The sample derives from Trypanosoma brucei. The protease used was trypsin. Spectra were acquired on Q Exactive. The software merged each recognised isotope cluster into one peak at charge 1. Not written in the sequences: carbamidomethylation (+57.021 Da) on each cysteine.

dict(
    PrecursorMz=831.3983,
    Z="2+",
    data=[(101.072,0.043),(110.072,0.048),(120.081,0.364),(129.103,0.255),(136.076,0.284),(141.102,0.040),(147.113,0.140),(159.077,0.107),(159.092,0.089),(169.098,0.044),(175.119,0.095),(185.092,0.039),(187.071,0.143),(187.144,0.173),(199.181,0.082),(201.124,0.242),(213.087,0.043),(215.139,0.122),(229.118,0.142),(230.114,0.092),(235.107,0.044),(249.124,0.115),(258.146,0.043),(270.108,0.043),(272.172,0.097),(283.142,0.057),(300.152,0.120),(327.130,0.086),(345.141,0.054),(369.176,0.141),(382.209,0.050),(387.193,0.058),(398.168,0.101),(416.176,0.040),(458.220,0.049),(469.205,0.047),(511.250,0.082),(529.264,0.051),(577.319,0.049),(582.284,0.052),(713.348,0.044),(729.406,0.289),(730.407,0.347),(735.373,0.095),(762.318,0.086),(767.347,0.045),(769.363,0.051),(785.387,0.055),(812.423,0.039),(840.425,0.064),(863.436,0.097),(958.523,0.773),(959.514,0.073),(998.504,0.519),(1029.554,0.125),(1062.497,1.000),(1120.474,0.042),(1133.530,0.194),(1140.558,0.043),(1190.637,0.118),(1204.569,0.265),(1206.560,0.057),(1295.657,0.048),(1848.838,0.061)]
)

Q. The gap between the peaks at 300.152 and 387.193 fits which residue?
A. The spacing comes out at 87.041. That corresponds to serine (S), residue mass 87.032.

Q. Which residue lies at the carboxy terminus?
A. K, lysine.

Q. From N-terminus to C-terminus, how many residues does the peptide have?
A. 15 amino acid residues.

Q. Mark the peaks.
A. imm F at 120.081; y1-H2O at 129.103; imm Y at 136.076; y1 at 147.113; a2 at 159.077; b2 at 187.071; internal SAA at 230.114; b3 at 300.152; b4-H2O at 369.176; b4 at 387.193; b5 at 458.220; b6-H2O at 511.250; b6 at 529.264; b7-H2O at 582.284; y8-CH4SO at 998.504; y8 at 1062.497; y9 at 1133.530; y10 at 1204.569

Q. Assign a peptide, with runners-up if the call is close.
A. DALSAAAPPYFTYM[Oxidation]K 99%